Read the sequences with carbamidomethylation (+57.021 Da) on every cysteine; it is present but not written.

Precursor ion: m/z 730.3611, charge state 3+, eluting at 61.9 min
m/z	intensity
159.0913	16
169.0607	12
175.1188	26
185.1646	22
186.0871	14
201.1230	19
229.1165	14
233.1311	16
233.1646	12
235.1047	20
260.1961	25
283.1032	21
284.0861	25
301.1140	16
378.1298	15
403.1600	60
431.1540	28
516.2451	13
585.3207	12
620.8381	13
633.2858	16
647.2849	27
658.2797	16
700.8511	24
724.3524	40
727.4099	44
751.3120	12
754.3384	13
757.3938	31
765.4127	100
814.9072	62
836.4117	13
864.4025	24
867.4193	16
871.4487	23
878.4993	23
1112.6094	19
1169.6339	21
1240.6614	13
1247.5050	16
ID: QGDFIDLCAGPHLPSTGYLK (confidence 0.99)
Modifications: only the fixed ones
Theoretical neutral mass: 2188.0623 Da
Precursor error: -0.4 ppm
Bonds covered: 12 of 19
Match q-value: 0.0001
Precursor neutral mass: 2188.061 Da
Order taken from the database: Q1-G2, P11-H12, P14-Y18, L19-K20
Explained peaks:
m/z 169.0607: b2-NH3
m/z 186.0871: b2
m/z 201.1230: int ID-CO
m/z 229.1165: int ID
m/z 260.1961: y2
m/z 283.1032: b3-H2O
m/z 284.0861: b3-NH3
m/z 301.1140: b3
m/z 431.1540: b4-NH3
m/z 585.3207: y11++
m/z 620.8381: y12++
m/z 647.2849: b12-H2O++
m/z 658.2797: b6-H2O
m/z 700.8511: y13++
m/z 724.3524: p-H2O+++
m/z 757.3938: y14++
m/z 765.4127: y7
m/z 814.9072: y15++
m/z 871.4487: y16++
m/z 878.4993: y8
m/z 1112.6094: y10
m/z 1169.6339: y11
m/z 1240.6614: y12

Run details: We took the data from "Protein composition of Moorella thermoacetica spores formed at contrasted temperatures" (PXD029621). The sample was prepared from Moorella thermoacetica ATCC 39073. Digest: trypsin. For these measurements the instrument was Exactive Plus and fragmentation was done by HCD.